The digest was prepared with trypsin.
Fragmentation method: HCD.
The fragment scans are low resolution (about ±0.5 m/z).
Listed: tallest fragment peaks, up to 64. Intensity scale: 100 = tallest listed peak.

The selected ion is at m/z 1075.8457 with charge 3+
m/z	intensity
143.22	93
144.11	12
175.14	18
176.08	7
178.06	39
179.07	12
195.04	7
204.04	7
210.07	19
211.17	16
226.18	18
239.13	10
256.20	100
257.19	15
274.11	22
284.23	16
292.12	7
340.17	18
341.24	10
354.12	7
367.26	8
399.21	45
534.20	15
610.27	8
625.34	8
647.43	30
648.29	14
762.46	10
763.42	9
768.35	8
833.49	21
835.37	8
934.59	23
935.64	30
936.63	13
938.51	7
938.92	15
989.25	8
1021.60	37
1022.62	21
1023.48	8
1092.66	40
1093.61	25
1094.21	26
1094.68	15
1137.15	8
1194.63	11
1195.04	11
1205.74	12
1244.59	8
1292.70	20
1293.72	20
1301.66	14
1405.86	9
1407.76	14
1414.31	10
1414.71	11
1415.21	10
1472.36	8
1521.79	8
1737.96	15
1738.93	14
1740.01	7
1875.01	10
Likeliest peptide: [Carbamidomethyl]-LLDPQNTNSPLTHGC[Carbamidomethyl]LDSLASTADIC[Carbamidomethyl]QAR
ID confidence: 65%
Other candidates: something else - 35%
Measured neutral mass: 3224.515 Da
Matched peaks:
m/z 256.20: a2
m/z 143.22: a1
m/z 399.21: b3
m/z 1092.66: y10
m/z 1021.60: y9
m/z 647.43: y5
m/z 935.64: b8-H2O
m/z 934.59: y8
m/z 833.49: y7
m/z 1292.70: y12
m/z 1293.72: y12 M+1
m/z 175.14: y1
m/z 284.23: b2
m/z 534.20: y4
m/z 1737.96: y16
m/z 1301.66: y24²⁺
m/z 648.29: y5 M+1
m/z 1738.93: y16 M+1
m/z 1407.76: y13
m/z 936.63: b8-H2O M+1
m/z 1205.74: y11
m/z 1875.01: y17
m/z 762.46: y6
m/z 1414.31: y26²⁺
m/z 1137.15: y21²⁺
m/z 1244.59: y23²⁺